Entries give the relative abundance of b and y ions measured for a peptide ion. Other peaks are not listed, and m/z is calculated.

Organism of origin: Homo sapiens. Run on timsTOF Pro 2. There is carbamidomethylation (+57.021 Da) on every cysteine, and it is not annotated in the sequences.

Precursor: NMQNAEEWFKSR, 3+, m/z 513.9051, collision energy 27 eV
  246.091/22 [b2]
  262.151/27 [y2]
  362.200/21 [y5²⁺]
  374.149/17 [b3]
  390.246/17 [y3]
  488.192/21 [b4]
  491.243/21 [y7²⁺]
  526.762/47 [y8²⁺]
  537.314/33 [y4]
  583.783/100 [y9²⁺]
  639.782/18 [b10²⁺]
  647.812/71 [y10²⁺]
  713.333/36 [y11²⁺]
  723.394/23 [y5]
  817.315/15 [b7]
  852.436/45 [y6]
  981.479/19 [y7]
  1052.516/21 [y8]

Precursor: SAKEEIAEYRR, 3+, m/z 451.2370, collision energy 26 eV
  247.645/14 [y3²⁺]
  331.220/11 [y2]
  347.685/14 [y5²⁺]
  404.227/16 [y6²⁺]
  416.214/20 [b4]
  468.749/28 [y7²⁺]
  494.283/16 [y3]
  511.245/14 [b9²⁺]
  533.270/89 [y8²⁺]
  545.257/8 [b5]
  589.296/13 [b10²⁺]
  597.317/100 [y9²⁺]
  623.326/14 [y4]
  632.836/18 [y10²⁺]
  658.341/12 [b6]
  694.363/5 [y5]
  807.447/7 [y6]
  858.420/10 [b8]
  936.490/9 [y7]
  1065.532/5 [y8]

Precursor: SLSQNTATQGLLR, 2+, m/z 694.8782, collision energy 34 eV
  288.155/24 [b3]
  416.214/49 [b4]
  458.309/62 [y4]
  530.257/100 [b5]
  586.367/10 [y5]
  687.415/53 [y6]
  702.342/24 [b7]
  758.452/59 [y7]
  859.500/27 [y8]
  931.448/21 [b9]
  973.543/36 [y9]
  1101.553/23 [b11]
  1101.601/35 [y10]
  1188.633/69 [y11]
  1214.638/41 [b12]

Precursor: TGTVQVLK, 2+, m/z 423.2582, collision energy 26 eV
  260.124/35 [b3]
  260.197/25 [y2]
  359.193/20 [b4]
  359.265/22 [y3]
  487.251/11 [b5]
  487.324/35 [y4]
  586.320/10 [b6]
  586.392/48 [y5]
  687.440/84 [y6]
  699.404/29 [b7]
  744.461/100 [y7]

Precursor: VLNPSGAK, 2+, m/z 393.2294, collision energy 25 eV
  275.171/21 [y3]
  327.203/25 [b3]
  362.203/22 [y4]
  459.256/54 [y5]
  511.287/13 [b5]
  568.309/14 [b6]
  573.299/100 [y6]
  686.383/46 [y7]

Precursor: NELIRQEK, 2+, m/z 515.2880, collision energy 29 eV
  244.093/30 [b2]
  276.155/19 [y2]
  357.177/30 [b3]
  404.214/15 [y3]
  470.261/26 [b4]
  560.315/45 [y4]
  626.362/35 [b5]
  673.399/100 [y5]
  754.421/20 [b6]
  786.483/49 [y6]
  883.463/31 [b7]
  915.526/10 [y7]

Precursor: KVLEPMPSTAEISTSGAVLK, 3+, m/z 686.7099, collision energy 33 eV
  260.197/24 [y2]
  359.265/23 [y3]
  438.263/15 [y9²⁺]
  470.297/26 [b4]
  487.324/45 [y5]
  492.265/58 [b9²⁺]
  527.784/44 [b10²⁺]
  567.350/21 [b5]
  574.356/32 [y6]
  592.305/27 [b11²⁺]
  648.847/21 [b12²⁺]
  675.404/53 [y7]
  680.870/27 [y14²⁺]
  698.391/47 [b6]
  762.436/100 [y8]
  859.438/35 [y17²⁺]
  875.520/82 [y9]
  882.475/6 [b8]
  956.508/35 [b19²⁺]
  965.514/22 [y19²⁺]
  983.523/47 [b9]
  1004.562/29 [y10]
  1054.560/21 [b10]
  1075.599/23 [y11]
  1176.647/12 [y12]
  1183.603/91 [b11]
  1263.679/6 [y13]
  1360.732/11 [y14]

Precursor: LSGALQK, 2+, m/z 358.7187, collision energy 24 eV
  201.123/17 [b2]
  258.145/24 [b3]
  275.171/10 [y2]
  329.182/19 [b4]
  388.255/29 [y3]
  516.314/19 [y5]
  603.346/100 [y6]

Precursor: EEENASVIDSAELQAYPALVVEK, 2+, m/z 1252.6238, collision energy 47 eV
  259.092/66 [b2]
  375.224/47 [y3]
  474.292/72 [y4]
  573.215/23 [b5]
  587.376/49 [y5]
  755.466/79 [y7]
  759.316/77 [b7]
  872.400/100 [b8]
  918.529/85 [y8]
  987.427/57 [b9]
  989.567/91 [y9]
  1117.625/43 [y10]
  1145.496/85 [b11]
  1230.709/81 [y11]
  1274.538/74 [b12]
  1387.622/85 [b13]
  1515.681/94 [b14]

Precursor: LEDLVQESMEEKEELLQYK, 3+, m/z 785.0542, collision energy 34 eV
  243.134/28 [b2]
  358.161/58 [b3]
  471.245/24 [b4]
  525.795/39 [y8²⁺]
  551.319/17 [y4]
  570.313/43 [b5]
  590.316/42 [y9²⁺]
  654.838/33 [y10²⁺]
  664.403/24 [y5]
  698.372/24 [b6]
  716.337/47 [b12²⁺]
  763.874/27 [y12²⁺]
  793.445/29 [y6]
  827.415/11 [b7]
  828.395/28 [y13²⁺]
  892.425/100 [y14²⁺]
  901.922/20 [b15²⁺]
  914.447/15 [b8]
  941.959/19 [y15²⁺]
  998.501/33 [y16²⁺]
  1056.014/46 [y17²⁺]
  1104.025/32 [b18²⁺]
  1120.536/26 [y18²⁺]
  1308.668/12 [y10]

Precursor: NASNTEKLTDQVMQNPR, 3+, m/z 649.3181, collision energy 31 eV
  272.172/22 [y2]
  273.119/21 [b3]
  372.695/17 [y6²⁺]
  386.215/21 [y3]
  387.162/14 [b4]
  429.719/15 [b8²⁺]
  488.210/23 [b5]
  514.273/53 [y4]
  537.757/32 [b10²⁺]
  544.761/19 [y9²⁺]
  601.303/12 [y10²⁺]
  601.786/33 [b11²⁺]
  617.253/18 [b6]
  645.314/63 [y5]
  651.320/15 [b12²⁺]
  665.351/33 [y11²⁺]
  716.840/21 [b13²⁺]
  729.872/40 [y12²⁺]
  744.382/29 [y6]
  745.348/18 [b7]
  780.396/16 [y13²⁺]
  780.870/13 [b14²⁺]
  837.417/62 [y14²⁺]
  837.891/28 [b15²⁺]
  858.432/14 [b8]
  872.441/22 [y7]
  880.933/100 [y15²⁺]
  886.418/25 [b16²⁺]
  916.452/29 [y16²⁺]
  959.479/17 [b9]
  987.468/13 [y8]
  1074.506/17 [b10]
  1088.515/15 [y9]
  1201.599/7 [y10]
  1202.565/14 [b11]
  1329.694/3 [y11]
  1458.737/17 [y12]

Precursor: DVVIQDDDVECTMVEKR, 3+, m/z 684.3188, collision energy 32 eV
  215.103/27 [b2]
  314.171/32 [b3]
  427.255/10 [b4]
  432.257/40 [y3]
  531.325/31 [y4]
  555.314/18 [b5]
  576.281/44 [y9²⁺]
  662.365/19 [y5]
  691.308/15 [y11²⁺]
  748.821/31 [y12²⁺]
  763.413/19 [y6]
  812.851/43 [y13²⁺]
  869.393/100 [y14²⁺]
  918.927/71 [y15²⁺]
  923.444/16 [y7]
  999.463/28 [b9]
  1052.486/15 [y8]
  1151.555/25 [y9]
  1266.582/24 [y10]

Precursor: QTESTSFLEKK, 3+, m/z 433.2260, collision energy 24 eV
  275.208/43 [y2]
  376.221/59 [y6²⁺]
  404.250/32 [y3]
  426.745/52 [y7²⁺]
  470.261/89 [y8²⁺]
  517.334/100 [y4]
  534.782/28 [y9²⁺]
  576.283/41 [b10²⁺]
  585.306/31 [y10²⁺]
  634.268/61 [b6]
  664.403/66 [y5]
  751.435/51 [y6]
  852.483/29 [y7]
  939.515/45 [y8]
  1068.557/15 [y9]

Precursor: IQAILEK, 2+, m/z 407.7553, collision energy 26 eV
  242.150/19 [b2]
  276.155/23 [y2]
  313.187/17 [b3]
  389.239/22 [y3]
  426.271/13 [b4]
  502.324/27 [y4]
  573.361/100 [y5]
  701.419/17 [y6]